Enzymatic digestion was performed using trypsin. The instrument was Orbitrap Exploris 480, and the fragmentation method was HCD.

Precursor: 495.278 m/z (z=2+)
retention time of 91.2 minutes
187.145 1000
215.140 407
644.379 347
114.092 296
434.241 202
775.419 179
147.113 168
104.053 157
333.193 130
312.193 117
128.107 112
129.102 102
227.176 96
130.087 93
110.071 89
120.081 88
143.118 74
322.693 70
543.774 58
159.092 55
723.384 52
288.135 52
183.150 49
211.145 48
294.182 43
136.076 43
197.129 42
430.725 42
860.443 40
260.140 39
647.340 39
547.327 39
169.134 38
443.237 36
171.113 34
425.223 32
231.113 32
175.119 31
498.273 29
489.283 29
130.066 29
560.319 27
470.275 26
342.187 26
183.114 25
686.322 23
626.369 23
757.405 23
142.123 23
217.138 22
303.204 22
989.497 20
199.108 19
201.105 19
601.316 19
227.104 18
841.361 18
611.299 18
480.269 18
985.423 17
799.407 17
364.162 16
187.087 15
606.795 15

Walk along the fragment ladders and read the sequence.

The precursor at m/z 495.278, charge 2+, has a neutral mass of 988.541 Da.

y ladder from the C-terminus, baseline water + proton = 19.018:
y1 147.113: +128.095 = K
y2 333.193: +186.080 = W
y3 434.241: +101.048 = T
y4 547.327: +113.086 = L/I
y5 644.379: +97.052 = P
y6 775.419: +131.040 = M
What remains between the final y ion and the whole peptide (MH+)? 214.13 = perhaps L/I + T (order unknown)

The b series goes from the N-terminus, and its starting value is a proton (1.007):
b2 215.140: +214.133 = perhaps L/I + T (order unknown)
b4 443.237: +228.097 = perhaps D + L/I, or E + V, or M + P, or N + N (order unknown)

Combined: [214.133]MPLTWK. These steps give only the mass of each gap. I and L are not distinguished.

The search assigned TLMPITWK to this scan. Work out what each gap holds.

214.133 Da is TL, whose residues add up to 214.132.
Calculated mass 988.542 Da; observed 988.541 Da.

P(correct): 99%
Ions assigned: 104.053 imm M | 129.102 y1-H2O | 130.087 y1-NH3 | 147.113 y1 | 159.092 imm W | 183.150 internal PI-CO | 187.145 a2 | 197.129 b2-H2O | 211.145 internal PI | 215.140 b2 | 260.140 internal TW-CO | 288.135 internal TW | 294.182 internal PIT-H2O | 312.193 internal PIT | 322.693 y5++ | 333.193 y2 | 342.187 internal LMP | 425.223 b4-H2O | 434.241 y3 | 443.237 b4 | 498.273 internal PITW | 547.327 y4 | 626.369 y5-H2O | 644.379 y5 | 757.405 y6-H2O | 775.419 y6